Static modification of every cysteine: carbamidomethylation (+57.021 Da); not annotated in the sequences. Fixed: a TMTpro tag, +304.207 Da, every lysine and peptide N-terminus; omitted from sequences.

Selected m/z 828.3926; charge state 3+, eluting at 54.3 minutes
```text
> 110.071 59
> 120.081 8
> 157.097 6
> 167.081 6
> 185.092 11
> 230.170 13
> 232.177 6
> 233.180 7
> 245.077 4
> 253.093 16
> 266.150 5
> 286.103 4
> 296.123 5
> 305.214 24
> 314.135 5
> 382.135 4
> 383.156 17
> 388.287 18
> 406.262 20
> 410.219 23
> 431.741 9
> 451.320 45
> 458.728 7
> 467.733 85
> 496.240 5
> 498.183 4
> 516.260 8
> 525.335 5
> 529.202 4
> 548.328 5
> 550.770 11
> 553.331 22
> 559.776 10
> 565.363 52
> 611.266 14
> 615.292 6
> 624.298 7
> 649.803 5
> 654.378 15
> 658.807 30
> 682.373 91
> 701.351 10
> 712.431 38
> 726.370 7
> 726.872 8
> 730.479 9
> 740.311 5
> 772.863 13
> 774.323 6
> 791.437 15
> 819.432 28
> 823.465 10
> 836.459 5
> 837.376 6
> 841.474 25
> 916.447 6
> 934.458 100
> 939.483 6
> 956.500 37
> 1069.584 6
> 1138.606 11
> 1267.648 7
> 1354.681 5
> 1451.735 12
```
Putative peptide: TFEHDPSES[Phospho]IDEFNK
Estimated confidence: 80%
Other possibilities: TFEHDPS[Phospho]ESIDEFNK 20%
Precursor neutral mass: 2482.156 Da
Peaks accounted for for the first candidate: imm. H 110.07; imm. F 120.08; internal PS-CO 157.10; internal PS-H2O 167.08; internal PS 185.09; internal DE 245.08; internal HD 253.09; internal PSE-H2O 296.12; intact tag 305.21; internal PSE 314.14; internal EHD 382.14; b1+ 406.26; b4++ 410.22; y1+ 451.32; b5-H2O++ 458.73; b5++ 467.73; b6++ 516.26; a2+ 525.34; internal FEHD 529.20; b7-H2O++ 550.77; b2+ 553.33; b7++ 559.78; y2+ 565.36; b8-H2O++ 615.29; b8++ 624.30; a3+ 654.38; b9-H3PO4++ 658.81; b3+ 682.37; y3+ 712.43; y10-H3PO4++ 726.37; y10-H3PO4++ M+1 726.87; b11-H3PO4++ 772.86; a4+ 791.44; b4+ 819.43; y4-H2O+ 823.47; b12-H3PO4++ 837.38; y4+ 841.47; b5-H2O+ 916.45; b5+ 934.46; y5+ 956.50; y6+ 1069.58; y7-H3PO4+ 1138.61; y8-H3PO4+ 1267.65; y9-H3PO4+ 1354.68; y10-H3PO4+ 1451.74

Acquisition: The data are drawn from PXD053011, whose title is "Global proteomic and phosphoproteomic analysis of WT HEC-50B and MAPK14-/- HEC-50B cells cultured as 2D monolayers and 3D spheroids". Sample species: Homo sapiens. The sample: strain: HEC-50B; material: cells; time: 12 days culture; extract: phosphopeptides (Fe-NTA enrichment); mixed conditions: wild type and MAPK14 knockout, 2D monolayer and 3D spheroid; fraction: 2. Enzyme used for proteolysis: trypsin. Fragment spectra were generated by HCD and measured on Orbitrap Exploris 480.